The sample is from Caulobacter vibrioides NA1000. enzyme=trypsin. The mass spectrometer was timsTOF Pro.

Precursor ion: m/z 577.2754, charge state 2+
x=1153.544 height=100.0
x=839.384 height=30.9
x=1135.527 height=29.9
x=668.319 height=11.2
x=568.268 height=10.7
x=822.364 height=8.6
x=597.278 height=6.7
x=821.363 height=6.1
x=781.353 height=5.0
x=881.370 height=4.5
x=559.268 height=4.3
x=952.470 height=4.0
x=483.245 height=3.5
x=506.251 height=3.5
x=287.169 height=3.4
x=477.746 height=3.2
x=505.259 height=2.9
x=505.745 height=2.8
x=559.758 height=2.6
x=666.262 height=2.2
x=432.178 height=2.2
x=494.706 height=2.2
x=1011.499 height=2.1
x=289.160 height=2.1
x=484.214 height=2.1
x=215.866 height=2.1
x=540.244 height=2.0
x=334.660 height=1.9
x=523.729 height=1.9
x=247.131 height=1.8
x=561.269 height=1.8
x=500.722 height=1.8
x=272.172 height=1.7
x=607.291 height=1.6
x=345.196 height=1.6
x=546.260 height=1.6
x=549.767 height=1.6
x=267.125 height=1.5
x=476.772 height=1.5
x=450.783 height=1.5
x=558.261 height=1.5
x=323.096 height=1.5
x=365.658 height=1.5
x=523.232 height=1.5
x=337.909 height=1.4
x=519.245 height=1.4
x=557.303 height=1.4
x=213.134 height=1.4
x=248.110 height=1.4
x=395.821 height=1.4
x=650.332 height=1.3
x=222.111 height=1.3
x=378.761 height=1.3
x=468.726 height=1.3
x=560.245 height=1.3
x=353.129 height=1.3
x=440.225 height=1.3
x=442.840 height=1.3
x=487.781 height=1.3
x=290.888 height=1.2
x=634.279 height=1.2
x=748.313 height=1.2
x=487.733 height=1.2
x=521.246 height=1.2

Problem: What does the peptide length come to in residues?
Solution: It contains 11 residues.

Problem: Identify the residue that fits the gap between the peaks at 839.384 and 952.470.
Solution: Gap: 113.086 | Match: leucine or isoleucine (L/I) | Residue mass: 113.084

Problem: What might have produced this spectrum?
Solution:
1) GSGIGNANH[Carbamidomethyl]NR [strong]

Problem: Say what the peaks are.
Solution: y2+ at 289.160, y5++ at 334.660, y3+ at 483.245, y9++ at 505.259, b7-NH3+ at 540.244, p-H2O++ at 568.268, y4+ at 597.278, y5+ at 668.319, y7-NH3+ at 822.364, y7+ at 839.384, y8+ at 952.470, p+ at 1153.544